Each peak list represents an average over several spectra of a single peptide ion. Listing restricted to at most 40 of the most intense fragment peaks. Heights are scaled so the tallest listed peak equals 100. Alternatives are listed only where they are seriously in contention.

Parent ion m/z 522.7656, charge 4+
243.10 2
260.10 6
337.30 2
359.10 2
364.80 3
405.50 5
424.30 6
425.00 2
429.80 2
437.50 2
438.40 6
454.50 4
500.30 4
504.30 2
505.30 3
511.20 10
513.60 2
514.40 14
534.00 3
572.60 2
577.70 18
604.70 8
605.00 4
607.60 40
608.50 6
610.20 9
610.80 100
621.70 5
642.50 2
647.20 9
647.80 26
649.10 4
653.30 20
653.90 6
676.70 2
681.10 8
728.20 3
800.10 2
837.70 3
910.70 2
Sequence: MQVMTHFPGAISDKIYIH (prob. 0.99)
Formula: C95H146N24O25S2; Theoretical neutral mass: 2087.0332 Da; Cleavages seen: 7 of 17; Protein: D-beta-hydroxybutyrate dehydrogenase, mitochondrial (Bdh1, P29147); Stretches of unproven order: T5-H6, F7-D13, K14-Y16, I17-H18
Fragment ions: y(5)^2 (337.30); y(12)^2 (681.10); y(14)^2 +TH (800.10); y(15)^3 +M (577.70); y(16)^3 +V (610.80); y(17)^3 +Q (653.30); b(2) +MQ (260.10); b(3) +V (359.10); b(6) +MTH (728.20); b(6)^2 (364.80); b(16)^2 (910.70); y(17)-H2O^3 (647.20); b(2)-NH3 (243.10); y(16)-H2O^3 or y(16)-NH3^3 (604.70)

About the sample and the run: The sample was sourced from Rattus norvegicus. Fragmentation = CID. Expect fragment mass errors of up to 0.5 m/z.